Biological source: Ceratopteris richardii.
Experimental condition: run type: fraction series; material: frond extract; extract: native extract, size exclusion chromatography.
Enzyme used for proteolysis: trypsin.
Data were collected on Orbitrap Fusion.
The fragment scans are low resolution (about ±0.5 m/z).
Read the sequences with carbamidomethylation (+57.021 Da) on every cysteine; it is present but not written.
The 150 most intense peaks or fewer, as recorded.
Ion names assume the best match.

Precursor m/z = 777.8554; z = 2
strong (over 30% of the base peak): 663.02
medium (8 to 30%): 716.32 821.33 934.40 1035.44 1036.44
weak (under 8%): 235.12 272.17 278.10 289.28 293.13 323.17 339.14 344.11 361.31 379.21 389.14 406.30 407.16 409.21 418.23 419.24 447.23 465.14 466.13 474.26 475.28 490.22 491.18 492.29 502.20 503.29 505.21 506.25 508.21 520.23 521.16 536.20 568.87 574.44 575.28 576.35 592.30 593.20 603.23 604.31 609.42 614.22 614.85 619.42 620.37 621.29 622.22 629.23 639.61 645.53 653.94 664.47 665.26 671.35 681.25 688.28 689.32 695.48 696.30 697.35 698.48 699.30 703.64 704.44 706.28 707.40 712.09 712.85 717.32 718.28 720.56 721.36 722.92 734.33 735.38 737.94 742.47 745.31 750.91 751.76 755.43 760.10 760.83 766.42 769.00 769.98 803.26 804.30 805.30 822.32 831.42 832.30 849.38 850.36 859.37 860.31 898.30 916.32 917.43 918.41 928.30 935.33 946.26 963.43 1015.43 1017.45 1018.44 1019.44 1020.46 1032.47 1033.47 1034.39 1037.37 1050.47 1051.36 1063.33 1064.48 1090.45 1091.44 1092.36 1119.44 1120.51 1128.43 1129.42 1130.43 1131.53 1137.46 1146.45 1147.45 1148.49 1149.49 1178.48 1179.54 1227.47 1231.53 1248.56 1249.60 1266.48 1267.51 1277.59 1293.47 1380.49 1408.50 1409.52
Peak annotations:
407.16: b4+
492.29: a5+
505.21: y4+
506.25: y4+ isotope
520.23: b5+
521.16: b5+ isotope
592.30: y5+
593.20: y5+ isotope
603.23: b6-H2O+
604.31: b6-H2O+ isotope
621.29: b6+
622.22: b6+ isotope
706.28: y6+
707.40: y6+ isotope
716.32: b7-H2O+
717.32: b7-H2O+ isotope
734.33: b7+
735.38: b7+ isotope
769.00: prec-H2O++
804.30: y7-NH3+
805.30: y7-NH3+ isotope
821.33: y7+
822.32: y7+ isotope
849.38: b8+
850.36: b8+ isotope
934.40: y8+
935.33: y8+ isotope
1018.44: y9-NH3+
1035.44: y9+
1036.44: y9+ isotope
1050.47: b10+
1051.36: b10+ isotope
1148.49: y10+
1149.49: y10+ isotope
Putative peptide: GGYEITIDNSSENR [0.99]
Mods: none | Intensity explained: 43% | Bonds covered: 7 of 13 | Order taken from the database: G1-E4, S11-R14